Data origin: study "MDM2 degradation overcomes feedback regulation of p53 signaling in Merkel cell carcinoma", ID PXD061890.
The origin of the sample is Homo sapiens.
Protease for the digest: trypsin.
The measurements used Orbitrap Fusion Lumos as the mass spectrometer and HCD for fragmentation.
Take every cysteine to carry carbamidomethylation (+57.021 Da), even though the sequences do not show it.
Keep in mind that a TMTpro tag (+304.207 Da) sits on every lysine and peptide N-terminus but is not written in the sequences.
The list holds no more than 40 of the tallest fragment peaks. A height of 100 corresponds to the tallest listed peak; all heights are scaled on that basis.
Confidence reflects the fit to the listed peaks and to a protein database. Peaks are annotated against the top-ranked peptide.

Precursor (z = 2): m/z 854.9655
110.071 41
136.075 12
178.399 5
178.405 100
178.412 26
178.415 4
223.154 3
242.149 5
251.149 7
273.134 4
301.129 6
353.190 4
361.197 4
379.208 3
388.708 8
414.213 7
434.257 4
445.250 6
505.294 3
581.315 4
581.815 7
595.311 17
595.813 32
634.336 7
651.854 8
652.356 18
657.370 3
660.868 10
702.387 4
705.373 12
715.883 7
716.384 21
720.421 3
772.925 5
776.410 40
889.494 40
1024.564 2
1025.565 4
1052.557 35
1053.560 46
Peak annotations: 657.370 (y5+) | 434.257 (b1+) | 505.294 (b2+) | 634.336 (b3+) | 705.373 (b4+) | 776.410 (b5+) | 889.494 (b6+) | 1052.557 (b7+) | 595.311 (b8++) | 651.854 (b9++) | 715.883 (b10++) | 1024.564 (a7+) | 379.208 (internal-HLQ) | 414.213 (internal-IYH) | 110.071 (immonium H) | 136.075 (immonium Y)
Proposed peptides:
  EAEAAIYHLQLF (prob. 99%)
Mods: only the fixed ones
Precursor error: +0.5 ppm
Backbone bonds with an ion: 10 of 11
From protein: Pyruvate kinase PKM (PKM, P14618)
Specificity: one end was not made by the enzyme
Residues whose order the peaks leave open: L11-F12